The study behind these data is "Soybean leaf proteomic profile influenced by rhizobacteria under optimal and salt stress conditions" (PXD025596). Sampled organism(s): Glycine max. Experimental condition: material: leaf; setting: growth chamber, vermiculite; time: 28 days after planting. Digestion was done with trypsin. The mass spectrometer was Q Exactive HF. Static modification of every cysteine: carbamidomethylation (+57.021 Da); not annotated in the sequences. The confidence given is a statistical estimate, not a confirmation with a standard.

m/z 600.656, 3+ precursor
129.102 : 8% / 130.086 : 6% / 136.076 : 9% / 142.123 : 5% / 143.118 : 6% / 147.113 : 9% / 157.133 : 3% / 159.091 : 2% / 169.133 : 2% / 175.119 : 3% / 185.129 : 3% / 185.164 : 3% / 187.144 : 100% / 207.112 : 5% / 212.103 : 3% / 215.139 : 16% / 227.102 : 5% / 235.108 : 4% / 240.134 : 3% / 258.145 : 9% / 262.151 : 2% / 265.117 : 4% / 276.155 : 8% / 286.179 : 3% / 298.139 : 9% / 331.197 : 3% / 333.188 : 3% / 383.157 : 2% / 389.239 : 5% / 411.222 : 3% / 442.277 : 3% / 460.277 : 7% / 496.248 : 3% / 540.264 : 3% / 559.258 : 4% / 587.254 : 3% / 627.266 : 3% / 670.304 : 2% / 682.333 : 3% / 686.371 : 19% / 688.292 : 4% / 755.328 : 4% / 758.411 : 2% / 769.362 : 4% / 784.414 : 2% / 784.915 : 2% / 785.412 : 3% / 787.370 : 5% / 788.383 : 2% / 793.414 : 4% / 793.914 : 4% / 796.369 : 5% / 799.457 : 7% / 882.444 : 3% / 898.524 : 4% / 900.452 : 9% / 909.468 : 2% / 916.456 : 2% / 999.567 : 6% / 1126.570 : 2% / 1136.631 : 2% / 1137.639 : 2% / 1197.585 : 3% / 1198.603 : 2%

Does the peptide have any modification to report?
The answer is no.

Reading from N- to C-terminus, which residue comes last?
K (lysine).

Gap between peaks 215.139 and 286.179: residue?
The interval measures 71.040 and matches alanine (A), residue mass 71.037.

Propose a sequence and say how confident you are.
{"TIAYTNHTVLPEALEK": "near certain"}

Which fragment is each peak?
  129.102 y1-H2O
  130.086 y1-NH3
  136.076 imm Y
  147.113 y1
  157.133 internal-IA-CO
  185.129 internal-IA
  187.144 a2
  207.112 internal-AY-CO
  215.139 b2
  227.102 internal-PE
  235.108 internal-AY
  258.145 y2-H2O
  265.117 internal-YT
  276.155 y2
  286.179 b3
  298.139 internal-PEA
  389.239 y3
  411.222 internal-LPEA
  460.277 y4
  540.264 internal-PEALE
  686.371 y6
  784.414 y14-H2O^2+
  784.915 y14-H2O^2+ M+1
  785.412 y14-H2O^2+ M+2
  793.414 y14^2+
  793.914 y14^2+ M+1
  799.457 y7
  898.524 y8
  999.567 y9
  1136.631 y10
  1137.639 y10 M+1

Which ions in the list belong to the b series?
b2 and b3.

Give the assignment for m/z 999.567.
The annotation at m/z 999.567 is y9, which stands for the last 9 residues (TVLPEALEK), charge 1+.

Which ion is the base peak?
That's a2 at m/z 187.144, in other words the first 2 residues (TI), charge 1+, minus CO.

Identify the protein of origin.
Alpha-1,4 glucan phosphorylase (LOC100807501, I1N030), residues 378 to 393; the same sequence is also encoded elsewhere (other genes: 1).